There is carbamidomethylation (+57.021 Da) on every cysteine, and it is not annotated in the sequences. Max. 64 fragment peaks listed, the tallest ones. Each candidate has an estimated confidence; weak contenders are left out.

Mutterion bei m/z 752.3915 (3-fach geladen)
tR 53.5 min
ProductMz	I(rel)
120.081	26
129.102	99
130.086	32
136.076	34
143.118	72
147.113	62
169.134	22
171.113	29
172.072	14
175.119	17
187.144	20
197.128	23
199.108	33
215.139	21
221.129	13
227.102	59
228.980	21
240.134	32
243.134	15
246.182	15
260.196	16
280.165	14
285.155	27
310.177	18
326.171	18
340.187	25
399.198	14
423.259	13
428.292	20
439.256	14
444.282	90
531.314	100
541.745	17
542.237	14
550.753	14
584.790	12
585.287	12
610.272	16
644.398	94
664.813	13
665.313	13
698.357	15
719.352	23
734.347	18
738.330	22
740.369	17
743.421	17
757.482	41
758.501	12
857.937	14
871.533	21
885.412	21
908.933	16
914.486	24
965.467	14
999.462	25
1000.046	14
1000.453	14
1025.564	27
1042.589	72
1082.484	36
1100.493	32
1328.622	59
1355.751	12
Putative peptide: GLNMGHQFNTLGNNLISPTVK
Match confidence: 0.99
Could also be: none found
Elemental formula: C98H159N29O30S; Calculated monoisotopic mass: 2254.1528 Da; Error: -0.1 ppm; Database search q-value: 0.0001; Measured neutral mass: 2254.153 Da; Stretches of unproven order: G1-L2, M4-H6, N9-T10, G12-N13, P18-T19
Peak labels: 147.113 [y1 +K], 246.182 [y2 +V], 444.282 [y4 +PT], 531.314 [y5 +S], 644.398 [y6 +I], 757.482 [y7 +L], 871.533 [y8 +N], 1042.589 [y10 +GN], 171.113 [b2 +GL], 285.155 [b3 +N], 610.272 [b6 +MGH], 738.330 [b7 +Q], 885.412 [b8 +F], 1100.493 [b10 +NT], 550.753 [b10++], 129.102 [y1-H2O], 130.086 [y1-NH3], 1025.564 [y10-NH3], 1082.484 [b10-H2O], 541.745 [b10-H2O++], 542.237 [b10-NH3++], 143.118 [a2], 172.072 [internal GN], 187.144 [internal TL-CO], 197.128 [internal TL-H2O], 199.108 [internal PT], 215.139 [internal TL], 399.198 [internal LGNN], 120.081 [Imm-F]

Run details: Sample details: organism: Metallosphaera javensis; material: whole cells; treatment: none (host monoculture). The proteins were cleaved with trypsin. Note that the data were acquired on Orbitrap Exploris 480 with HCD fragmentation.